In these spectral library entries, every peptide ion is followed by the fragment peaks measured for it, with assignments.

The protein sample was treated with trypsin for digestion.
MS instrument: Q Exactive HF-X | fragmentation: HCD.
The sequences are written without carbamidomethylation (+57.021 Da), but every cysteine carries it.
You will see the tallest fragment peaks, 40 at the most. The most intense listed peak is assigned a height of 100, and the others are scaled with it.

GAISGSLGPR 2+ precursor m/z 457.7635
<peaks>
101.073/8 = a2
104.055/4
110.073/19
120.083/3
129.068/8 = b2
129.104/17
130.089/7
147.115/12
171.115/3 = internal LG
173.095/4
173.131/9 = internal IS-CO
175.089/7
175.122/9 = y1
197.132/4
199.183/4
201.126/15 = internal IS
242.154/10 = b3
244.169/14
246.184/4
248.164/7
255.148/4 = y2-NH3
262.156/3
267.113/4
302.189/4
305.186/4
310.701/5
312.169/6 = y3-NH3
329.195/12 = y3
432.231/9
442.284/5 = y4
450.243/5
529.316/7 = y5
549.320/9
586.340/39 = y6
650.360/5
655.363/5 = y7-H2O
673.373/100 = y7
771.394/7
786.458/9 = y8
797.372/7
</peaks>
Conf.: firm

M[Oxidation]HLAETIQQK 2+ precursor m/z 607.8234
<peaks>
101.073/10 = imm Q
126.057/11
129.105/21 = y1-H2O
130.088/10 = y1-NH3
147.115/24 = y1
154.052/10
171.079/14
175.121/10
189.090/73
200.105/11
217.085/100
221.107/38 = b2-CH4SO
258.148/11 = y2-NH3
275.175/12 = y2
285.106/46 = b2
288.123/16
300.931/12
334.192/14 = b3-CH4SO
386.209/12 = y3-NH3
398.192/27 = b3
471.314/16
534.301/10 = y9(2+)
567.313/13
575.826/19 = prec-CH4SO(2+)
586.341/16
597.334/16
598.320/28
598.813/32 = prec-H2O(2+)
617.372/10 = y5
701.367/14
712.364/23
812.411/9 = b7
813.413/26
817.460/36 = y7
830.409/19
927.456/21
930.539/38 = y8
981.463/13
998.496/39
1014.537/10
</peaks>
Conf.: firm